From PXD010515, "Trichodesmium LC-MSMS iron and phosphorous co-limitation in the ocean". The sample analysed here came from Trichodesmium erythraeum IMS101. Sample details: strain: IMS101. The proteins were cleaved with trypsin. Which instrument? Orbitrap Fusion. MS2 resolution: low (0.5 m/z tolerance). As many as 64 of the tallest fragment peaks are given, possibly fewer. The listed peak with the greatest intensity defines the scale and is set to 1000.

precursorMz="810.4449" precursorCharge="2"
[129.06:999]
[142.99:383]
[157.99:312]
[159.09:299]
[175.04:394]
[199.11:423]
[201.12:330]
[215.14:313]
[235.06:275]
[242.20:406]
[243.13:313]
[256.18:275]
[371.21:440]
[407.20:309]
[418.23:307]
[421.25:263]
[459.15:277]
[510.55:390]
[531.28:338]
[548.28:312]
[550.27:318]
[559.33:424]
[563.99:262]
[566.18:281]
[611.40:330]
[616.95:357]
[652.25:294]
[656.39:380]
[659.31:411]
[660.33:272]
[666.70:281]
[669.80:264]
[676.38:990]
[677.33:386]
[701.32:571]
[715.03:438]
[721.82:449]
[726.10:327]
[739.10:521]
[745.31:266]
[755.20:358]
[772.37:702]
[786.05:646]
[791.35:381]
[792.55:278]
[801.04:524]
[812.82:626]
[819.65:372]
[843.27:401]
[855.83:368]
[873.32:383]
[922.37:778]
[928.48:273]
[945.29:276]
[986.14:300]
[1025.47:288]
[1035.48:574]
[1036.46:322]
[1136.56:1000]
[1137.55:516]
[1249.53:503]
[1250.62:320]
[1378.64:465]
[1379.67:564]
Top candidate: LKELTLMDQPYIR (99%)
PTMs: none
Formula: C73H122N18O21S
Theoretical neutral mass: 1618.8753 Da
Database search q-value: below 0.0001
Protein's organism: Trichodesmium erythraeum
Neutral mass: 1618.875 Da
Residues whose order the peaks leave open: L1-K2, P10-I12
Peak identities: 175.04 y1, 548.28 y4, 676.38 y5, 791.35 y6, 922.37 y7, 1035.48 y8, 1136.56 y9, 1249.53 y10, 1378.64 y11, 242.20 b2, 371.21 b3, 745.31 y12-H2O++ or y12-NH3++, 677.33 y5 13C, 1036.46 y8 13C, 1137.55 y9 13C, 1250.62 y10 13C